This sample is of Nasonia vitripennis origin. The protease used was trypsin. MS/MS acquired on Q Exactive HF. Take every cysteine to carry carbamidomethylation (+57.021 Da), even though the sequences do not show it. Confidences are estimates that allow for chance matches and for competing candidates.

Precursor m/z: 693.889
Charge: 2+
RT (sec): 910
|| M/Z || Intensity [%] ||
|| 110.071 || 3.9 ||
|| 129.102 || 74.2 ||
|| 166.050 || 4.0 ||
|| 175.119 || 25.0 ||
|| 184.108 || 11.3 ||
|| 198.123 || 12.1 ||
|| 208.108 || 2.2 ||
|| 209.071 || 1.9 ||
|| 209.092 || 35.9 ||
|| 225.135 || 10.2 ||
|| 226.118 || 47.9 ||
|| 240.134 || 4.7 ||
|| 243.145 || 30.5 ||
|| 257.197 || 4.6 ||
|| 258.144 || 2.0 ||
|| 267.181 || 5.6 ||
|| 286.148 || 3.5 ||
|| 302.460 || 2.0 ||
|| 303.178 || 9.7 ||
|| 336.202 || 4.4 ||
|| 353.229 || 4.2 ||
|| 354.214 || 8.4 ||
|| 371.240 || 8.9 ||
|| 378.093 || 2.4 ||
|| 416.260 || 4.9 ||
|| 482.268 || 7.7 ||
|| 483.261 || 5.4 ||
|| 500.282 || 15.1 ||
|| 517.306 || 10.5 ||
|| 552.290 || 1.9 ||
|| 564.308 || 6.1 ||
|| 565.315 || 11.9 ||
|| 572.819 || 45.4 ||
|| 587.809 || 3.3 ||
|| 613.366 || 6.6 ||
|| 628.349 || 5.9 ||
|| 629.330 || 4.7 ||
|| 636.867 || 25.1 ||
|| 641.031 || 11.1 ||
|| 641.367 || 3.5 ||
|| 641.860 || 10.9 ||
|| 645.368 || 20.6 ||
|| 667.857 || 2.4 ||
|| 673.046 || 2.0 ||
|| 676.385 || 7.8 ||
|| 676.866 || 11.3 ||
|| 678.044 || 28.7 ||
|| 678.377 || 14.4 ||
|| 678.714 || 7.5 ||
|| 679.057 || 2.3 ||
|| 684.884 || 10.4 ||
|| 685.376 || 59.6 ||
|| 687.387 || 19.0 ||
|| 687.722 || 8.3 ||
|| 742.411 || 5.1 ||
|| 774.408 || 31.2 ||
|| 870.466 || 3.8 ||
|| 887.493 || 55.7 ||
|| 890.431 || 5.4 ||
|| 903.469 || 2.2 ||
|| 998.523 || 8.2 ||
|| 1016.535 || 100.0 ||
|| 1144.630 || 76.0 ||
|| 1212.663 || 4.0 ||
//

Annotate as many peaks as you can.
175.119 is y1, 303.178 is y2, 416.260 is y3, 517.306 is y4, 645.368 is y5, 774.408 is y6, 887.493 is y7, 1016.535 is y8, 1144.630 is y9, 572.819 is y9 2+, 636.867 is y10 2+, 243.145 is b2, 371.240 is b3, 500.282 is b4, 613.366 is b5, 742.411 is b6, 870.466 is b7, 1212.663 is b10, 286.148 is y2-NH3, 998.523 is y8-H2O, 564.308 is y9-NH3 2+, 225.135 is b2-H2O, 226.118 is b2-NH3, 353.229 is b3-H2O, 354.214 is b3-NH3, 482.268 is b4-H2O, 483.261 is b4-NH3, 684.884 is prec-H2O 2+, 685.376 is prec-NH3 2+, 240.134 is int. KE-H2O, 257.197 is int. KK, 258.144 is int. KE

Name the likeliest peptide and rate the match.
NKKELEQTIQR (99%)

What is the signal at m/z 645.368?
Peak at m/z 645.368, assigned y5: the last 5 residues (QTIQR), charge 1+.